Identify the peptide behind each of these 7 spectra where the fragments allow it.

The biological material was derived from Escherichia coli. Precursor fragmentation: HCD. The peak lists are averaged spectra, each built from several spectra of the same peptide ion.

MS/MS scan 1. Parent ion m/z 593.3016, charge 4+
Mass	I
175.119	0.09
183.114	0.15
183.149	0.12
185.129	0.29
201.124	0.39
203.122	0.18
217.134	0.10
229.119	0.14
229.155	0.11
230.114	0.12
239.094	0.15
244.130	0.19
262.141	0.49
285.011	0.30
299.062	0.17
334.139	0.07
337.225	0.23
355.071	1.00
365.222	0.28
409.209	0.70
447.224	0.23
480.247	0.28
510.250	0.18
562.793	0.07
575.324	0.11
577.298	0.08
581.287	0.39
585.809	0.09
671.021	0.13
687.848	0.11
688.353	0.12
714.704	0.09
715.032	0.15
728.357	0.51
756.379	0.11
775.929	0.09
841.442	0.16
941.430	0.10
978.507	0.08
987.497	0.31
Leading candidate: EVMPERGIHTLEHLFAGFMR (confidence 0.90)
Peak assignments: y1+ at 175.119; a2+ at 201.124; b2+ at 229.119; y4+ at 510.250; y5+ at 581.287; y17+++ at 671.021; b12-H2O++ at 687.848; b12-H2O++ isotope at 688.353; y18+++ at 714.704; y18+++ isotope at 715.032; y6+ at 728.357; b13-H2O++ at 756.379; y7+ at 841.442; y8+ at 978.507

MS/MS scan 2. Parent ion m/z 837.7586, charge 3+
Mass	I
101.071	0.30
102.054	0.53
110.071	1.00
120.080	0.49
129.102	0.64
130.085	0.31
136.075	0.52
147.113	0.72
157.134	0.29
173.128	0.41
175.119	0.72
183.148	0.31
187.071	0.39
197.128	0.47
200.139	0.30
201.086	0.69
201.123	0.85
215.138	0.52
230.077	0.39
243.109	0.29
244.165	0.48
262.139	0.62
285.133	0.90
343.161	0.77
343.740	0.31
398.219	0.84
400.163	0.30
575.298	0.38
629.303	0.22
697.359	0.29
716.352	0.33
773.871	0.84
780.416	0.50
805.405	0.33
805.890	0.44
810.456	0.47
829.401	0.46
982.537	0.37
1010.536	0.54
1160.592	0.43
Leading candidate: FHLPTTLAELEVDINN(deam)QAEIDK (confidence 0.55); else FHLPTTLAELEVDIN(deam)NQAEIDK (confidence 0.35)
Peak assignments (first sequence): imm. Q at 101.071; imm. E at 102.054; imm. H at 110.071; imm. F at 120.080; y1-H2O+ at 129.102; y1-NH3+ at 130.085; y1+ at 147.113; y2+ at 262.139; b2+ at 285.133; internal DIN at 343.161; b3+ at 398.219; y5+ at 575.298; b6+ at 697.359; b7+ at 810.456; a9+ at 982.537; b9+ at 1010.536

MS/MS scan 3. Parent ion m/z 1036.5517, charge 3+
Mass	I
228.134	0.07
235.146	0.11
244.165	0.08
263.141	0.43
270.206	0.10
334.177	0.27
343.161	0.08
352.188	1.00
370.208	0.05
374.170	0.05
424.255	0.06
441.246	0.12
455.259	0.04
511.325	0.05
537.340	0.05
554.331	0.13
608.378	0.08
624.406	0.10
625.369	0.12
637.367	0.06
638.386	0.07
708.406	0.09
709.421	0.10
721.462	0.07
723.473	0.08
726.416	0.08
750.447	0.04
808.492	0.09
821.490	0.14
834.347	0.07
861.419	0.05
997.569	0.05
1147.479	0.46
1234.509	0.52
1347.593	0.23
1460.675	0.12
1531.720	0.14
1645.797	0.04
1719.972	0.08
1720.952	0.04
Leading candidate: GAVAAALATLVTPAAALLALISPSEGEAN(deam)QC(cam)R (confidence 0.60); else anything else (confidence 0.40)
Peak assignments: b3+ at 228.134; b5+ at 370.208; internal PAAAL at 424.255; b6+ at 441.246; internal PAAALL at 537.340; b7+ at 554.331; b8+ at 625.369; b9-H2O+ at 708.406; b9+ at 726.416; b10-H2O+ at 821.490; y15+ at 1645.797

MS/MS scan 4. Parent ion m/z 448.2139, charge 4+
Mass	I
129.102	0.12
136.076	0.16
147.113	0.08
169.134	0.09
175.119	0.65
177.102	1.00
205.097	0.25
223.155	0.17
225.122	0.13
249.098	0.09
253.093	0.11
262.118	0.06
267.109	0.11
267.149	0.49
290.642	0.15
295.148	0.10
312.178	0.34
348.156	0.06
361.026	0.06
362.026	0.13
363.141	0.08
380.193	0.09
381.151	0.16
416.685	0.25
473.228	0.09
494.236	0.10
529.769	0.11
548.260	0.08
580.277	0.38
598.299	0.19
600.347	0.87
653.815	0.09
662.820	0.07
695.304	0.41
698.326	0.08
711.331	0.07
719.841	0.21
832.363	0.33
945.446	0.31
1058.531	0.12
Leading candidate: FGFNEHLLHDMHHR (confidence 0.99)
Peak assignments: y1+ at 175.119; a2+ at 177.102; b2+ at 205.097; y3++ at 225.122; internal EH-H2O at 249.098; internal HD at 253.093; internal FN at 262.118; internal EH at 267.109; y4++ at 290.642; y2-NH3+ at 295.148; y2+ at 312.178; y5++ at 348.156; internal NEH-H2O at 363.141; internal EHL at 380.193; internal NEH at 381.151; y6++ at 416.685; y7++ at 473.228; internal NEHL at 494.236; y8++ at 529.769; y4+ at 580.277; y9++ at 598.299; y10-H2O++ at 653.815; y10++ at 662.820; y5+ at 695.304; y11-NH3++ at 711.331; y11++ at 719.841; y6+ at 832.363; y7+ at 945.446; y8+ at 1058.531

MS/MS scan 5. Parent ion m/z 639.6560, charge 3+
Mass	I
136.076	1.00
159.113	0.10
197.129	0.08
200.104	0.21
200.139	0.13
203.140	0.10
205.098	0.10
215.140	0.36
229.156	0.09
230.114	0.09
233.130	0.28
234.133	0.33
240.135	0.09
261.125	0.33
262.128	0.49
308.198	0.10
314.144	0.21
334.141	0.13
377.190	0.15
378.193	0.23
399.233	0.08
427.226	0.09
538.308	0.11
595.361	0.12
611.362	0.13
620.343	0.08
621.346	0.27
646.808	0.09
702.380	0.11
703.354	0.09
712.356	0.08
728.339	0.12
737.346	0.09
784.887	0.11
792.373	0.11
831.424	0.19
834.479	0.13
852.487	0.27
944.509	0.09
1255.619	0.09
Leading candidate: GAYGTVIMDSRHPDTLLA (confidence 0.60); else anything else (confidence 0.40)
Peak assignments: imm. Y at 136.076; y2+ at 203.140; y6-H2O+ at 611.362; y14++ at 784.887; b15-H2O++ at 792.373; y11+ at 1255.619

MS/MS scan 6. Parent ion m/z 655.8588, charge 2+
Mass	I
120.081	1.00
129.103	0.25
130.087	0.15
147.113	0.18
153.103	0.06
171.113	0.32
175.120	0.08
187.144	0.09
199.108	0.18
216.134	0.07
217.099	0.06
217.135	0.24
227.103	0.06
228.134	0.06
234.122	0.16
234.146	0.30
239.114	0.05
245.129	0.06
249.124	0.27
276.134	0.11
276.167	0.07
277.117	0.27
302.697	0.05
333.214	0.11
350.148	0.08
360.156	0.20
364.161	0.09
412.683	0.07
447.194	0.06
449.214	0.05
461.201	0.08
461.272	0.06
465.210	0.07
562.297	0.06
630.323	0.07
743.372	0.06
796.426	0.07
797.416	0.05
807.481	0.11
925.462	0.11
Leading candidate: FELNPDHVLVK (confidence 0.90)
Peak assignments: imm. F at 120.081; y1-H2O+ at 129.103; y1-NH3+ at 130.087; y1+ at 147.113; a2+ at 249.124; b2+ at 277.117; internal PDH at 350.148; internal PDHV at 449.214; y8++ at 461.272; internal PDHVL at 562.297; y7+ at 807.481

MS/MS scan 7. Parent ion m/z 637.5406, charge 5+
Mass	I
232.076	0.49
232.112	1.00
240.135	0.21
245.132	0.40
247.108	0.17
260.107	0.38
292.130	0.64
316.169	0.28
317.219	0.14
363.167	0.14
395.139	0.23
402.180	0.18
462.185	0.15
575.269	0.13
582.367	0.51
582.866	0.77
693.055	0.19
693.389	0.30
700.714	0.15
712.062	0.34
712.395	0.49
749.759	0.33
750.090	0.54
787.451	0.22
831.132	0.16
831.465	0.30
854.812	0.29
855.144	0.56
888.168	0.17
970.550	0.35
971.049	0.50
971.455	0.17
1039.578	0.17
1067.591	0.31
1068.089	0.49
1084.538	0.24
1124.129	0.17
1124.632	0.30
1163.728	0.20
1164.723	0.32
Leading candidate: GAYAC(cam)VAMIIGHGMVAFRDPNGIRPLVLGK (confidence 0.90)
Peak assignments: b3+ at 292.130; internal AMI at 316.169; y3+ at 317.219; b4+ at 363.167; internal YAC(cam) at 395.139; internal AC(cam)VA at 402.180; internal C(cam)VAM at 462.185; y11++ at 582.367; y19+++ at 693.055; y19+++ isotope at 693.389; y20+++ at 712.062; y20+++ isotope at 712.395; y21+++ at 749.759; y21+++ isotope at 750.090; y22+++ at 787.451; y23+++ at 831.132; y23+++ isotope at 831.465; y24+++ at 854.812; y24+++ isotope at 855.144; y18++ at 970.550; y18++ isotope at 971.049; y20++ at 1067.591; y20++ isotope at 1068.089; y21++ at 1124.129; y21++ isotope at 1124.632; y11+ at 1163.728